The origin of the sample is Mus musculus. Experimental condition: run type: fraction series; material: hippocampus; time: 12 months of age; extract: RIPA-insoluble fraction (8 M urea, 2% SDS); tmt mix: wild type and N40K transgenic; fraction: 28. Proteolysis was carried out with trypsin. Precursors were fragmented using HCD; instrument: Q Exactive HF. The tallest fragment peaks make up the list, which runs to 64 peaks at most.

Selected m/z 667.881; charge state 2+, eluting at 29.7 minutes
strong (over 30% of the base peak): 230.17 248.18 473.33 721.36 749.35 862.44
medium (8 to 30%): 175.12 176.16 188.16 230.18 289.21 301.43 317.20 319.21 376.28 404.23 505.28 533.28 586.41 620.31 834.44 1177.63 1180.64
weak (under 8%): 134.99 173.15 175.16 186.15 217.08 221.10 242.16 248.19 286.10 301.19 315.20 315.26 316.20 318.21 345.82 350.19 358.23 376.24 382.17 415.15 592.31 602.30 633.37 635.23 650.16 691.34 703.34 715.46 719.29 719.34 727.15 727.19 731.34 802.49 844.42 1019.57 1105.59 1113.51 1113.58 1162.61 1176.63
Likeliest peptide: [+229.1629]-SSESELPK[+229.1629]
Match confidence: confident
Lower-ranked matches: -
Mods: a TMT 6/10/11-plex tag on the N-terminus and a TMT 6/10/11-plex tag on K8
Elemental formula: C52[13C]8H101N11[15N]2O20
Calculated monoisotopic mass: 1333.7495 Da
From protein: Centrosomal protein of 170 kDa (Cep170, Q6A065)
Residues: 125-132
Species: Mus musculus
Measured neutral mass: 1333.747 Da
Residues the ladder does not order: none
Fragment matches:
* 217.08 = internal SE
* 230.17 = tag ion
* 289.21 = a1
* 317.20 = b1
* 358.23 = y4++
* 376.24 = a2
* 376.28 = y1
* 404.23 = b2
* 473.33 = y2
* 505.28 = a3
* 533.28 = b3
* 586.41 = y3
* 592.31 = a4
* 602.30 = b4-H2O
* 620.31 = b4
* 715.46 = y4
* 721.36 = a5
* 731.34 = b5-H2O
* 749.35 = b5
* 802.49 = y5
* 834.44 = a6
* 844.42 = b6-H2O
* 862.44 = b6